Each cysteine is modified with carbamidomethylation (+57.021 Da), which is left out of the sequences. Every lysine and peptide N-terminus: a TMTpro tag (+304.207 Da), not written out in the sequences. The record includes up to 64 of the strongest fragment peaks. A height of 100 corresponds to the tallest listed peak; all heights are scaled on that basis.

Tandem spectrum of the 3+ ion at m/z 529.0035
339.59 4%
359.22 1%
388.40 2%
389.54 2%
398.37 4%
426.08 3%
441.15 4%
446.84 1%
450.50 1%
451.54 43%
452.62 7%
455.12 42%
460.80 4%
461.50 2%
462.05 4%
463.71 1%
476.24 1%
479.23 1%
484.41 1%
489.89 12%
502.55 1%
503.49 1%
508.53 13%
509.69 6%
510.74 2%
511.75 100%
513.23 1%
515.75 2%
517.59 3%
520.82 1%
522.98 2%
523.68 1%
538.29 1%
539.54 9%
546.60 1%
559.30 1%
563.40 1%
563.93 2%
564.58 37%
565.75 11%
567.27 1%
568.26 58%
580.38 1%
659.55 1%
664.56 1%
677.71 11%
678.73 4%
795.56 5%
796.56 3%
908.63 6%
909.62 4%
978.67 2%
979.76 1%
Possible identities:
  FGATNIILK: confident
Mods: only the fixed ones
Theoretical neutral mass: 1583.9896 Da
Precursor mass error: -0.6 ppm
Explained intensity: 76%
Cleavages seen: 4 of 8
Source protein: Acyl-CoA:lysophosphatidylglycerol acyltransferase 1 (Lpgat1, Q91YX5)
Location: 215-223
Observed mass: 1583.989 Da
Residues whose order the peaks leave open: F1-N5
Explained peaks: {"y3 2+": 339.59, "b5-H2O 2+": 389.54, "b5 2+": 398.37, "y1": 451.54, "b6 2+": 455.12, "b7 2+": 511.75, "y2": 564.58, "y2 isotope": 565.75, "b8 2+": 568.26, "y3": 677.71, "y3 isotope": 678.73, "b5": 795.56, "b5 isotope": 796.56, "b6": 908.63, "b6 isotope": 909.62}

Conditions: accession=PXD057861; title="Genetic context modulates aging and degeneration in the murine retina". The sample derives from Mus musculus. enzyme=trypsin. Data were collected with CID fragmentation on Orbitrap Eclipse. Low-resolution MS/MS; allow 0.5 m/z on fragment masses.